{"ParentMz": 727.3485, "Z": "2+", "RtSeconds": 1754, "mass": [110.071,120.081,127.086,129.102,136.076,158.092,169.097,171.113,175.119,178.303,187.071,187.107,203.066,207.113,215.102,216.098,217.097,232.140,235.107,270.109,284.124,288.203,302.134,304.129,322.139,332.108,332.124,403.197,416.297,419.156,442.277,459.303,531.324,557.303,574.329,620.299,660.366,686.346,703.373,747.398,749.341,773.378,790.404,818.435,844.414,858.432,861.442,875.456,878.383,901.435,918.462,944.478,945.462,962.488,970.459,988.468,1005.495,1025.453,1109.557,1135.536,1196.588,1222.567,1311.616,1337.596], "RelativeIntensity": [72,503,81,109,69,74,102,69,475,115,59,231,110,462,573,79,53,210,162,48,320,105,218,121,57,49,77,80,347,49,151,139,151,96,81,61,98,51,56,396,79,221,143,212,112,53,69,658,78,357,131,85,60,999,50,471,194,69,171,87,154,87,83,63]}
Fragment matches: 175.119 -> y1, 288.203 -> y2, 459.303 -> y3, 574.329 -> y4, 703.373 -> y5, 790.404 -> y6, 861.442 -> y7, 918.462 -> y8, 1005.495 -> y9, 620.299 -> y11^2+, 215.102 -> b2, 302.134 -> b3, 158.092 -> y1-NH3, 442.277 -> y3-NH3, 557.303 -> y4-NH3, 686.346 -> y5-NH3, 773.378 -> y6-NH3, 844.414 -> y7-NH3, 901.435 -> y8-NH3, 988.468 -> y9-NH3, 1135.536 -> y10-NH3, 1222.567 -> y11-NH3, 1337.596 -> y12-NH3, 284.124 -> b3-H2O, 187.107 -> a2, 203.066 -> int(DS), 207.113 -> int(SF-CO), 216.098 -> int(SGA), 217.097 -> int(SF-H2O), 235.107 -> int(SF), 304.129 -> int(SFS-H2O), 322.139 -> int(SFS), 332.108 -> int(SED), 120.081 -> imm. F
First choice: VDSFSGASEDK[Carbamyl]LR (30%)

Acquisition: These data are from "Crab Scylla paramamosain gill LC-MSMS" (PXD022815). Derived from Scylla paramamosain. Protease used: trypsin. Acquisition details: instrument Orbitrap Fusion Lumos, fragmentation HCD.